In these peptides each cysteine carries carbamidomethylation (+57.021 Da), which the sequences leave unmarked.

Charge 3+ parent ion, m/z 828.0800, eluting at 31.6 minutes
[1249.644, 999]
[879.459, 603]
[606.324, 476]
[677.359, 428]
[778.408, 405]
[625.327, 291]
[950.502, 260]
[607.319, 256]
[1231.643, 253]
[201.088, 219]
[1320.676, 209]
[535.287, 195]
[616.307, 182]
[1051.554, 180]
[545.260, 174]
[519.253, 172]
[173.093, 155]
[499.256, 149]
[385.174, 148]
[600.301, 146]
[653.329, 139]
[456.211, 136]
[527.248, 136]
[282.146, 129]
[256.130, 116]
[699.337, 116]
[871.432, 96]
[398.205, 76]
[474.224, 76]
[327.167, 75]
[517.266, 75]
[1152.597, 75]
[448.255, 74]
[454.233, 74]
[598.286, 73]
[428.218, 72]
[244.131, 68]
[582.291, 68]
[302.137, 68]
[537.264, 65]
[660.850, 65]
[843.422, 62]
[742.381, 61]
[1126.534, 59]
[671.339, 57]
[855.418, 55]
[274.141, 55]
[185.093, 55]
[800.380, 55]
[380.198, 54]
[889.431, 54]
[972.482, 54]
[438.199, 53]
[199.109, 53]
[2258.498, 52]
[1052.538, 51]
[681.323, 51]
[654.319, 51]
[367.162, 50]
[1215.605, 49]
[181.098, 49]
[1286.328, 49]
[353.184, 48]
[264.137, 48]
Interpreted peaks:
  448.26 y4
  535.29 y5
  606.32 y6
  677.36 y7
  778.41 y8
  879.46 y9
  950.50 y10
  1051.55 y11
  1152.60 y12
  1249.64 y13
  625.33 y13++
  1320.68 y14
  660.85 y14++
  201.09 b2
  302.14 b3
  474.22 b5
  545.26 b6
  889.43 b10
  1231.64 y13-H2O
  385.17 b4-H2O
  456.21 b5-H2O
  527.25 b6-H2O
  598.29 b7-H2O
  699.34 b8-H2O
  800.38 b9-H2O
  871.43 b10-H2O
  1215.61 b14-H2O
  173.09 a2
  274.14 a3
  517.27 a6
  181.10 internal PT-H2O
  199.11 internal PT
  244.13 internal TAA
Best match: AETTAAATTATTAAPTTATTAASTTAR [0.90]
Monoisotopic mass: 2481.2195 Da; Error: -0.5 ppm; Intensity explained: 71%; Bond coverage: 16 of 26; Observed mass: 2481.218 Da; Order not fixed by the main ion series: A1-E2, T4-A5, A7-A10, T11-A13, T24-R27

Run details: Sample organism: Homo sapiens. Fragmentation: HCD.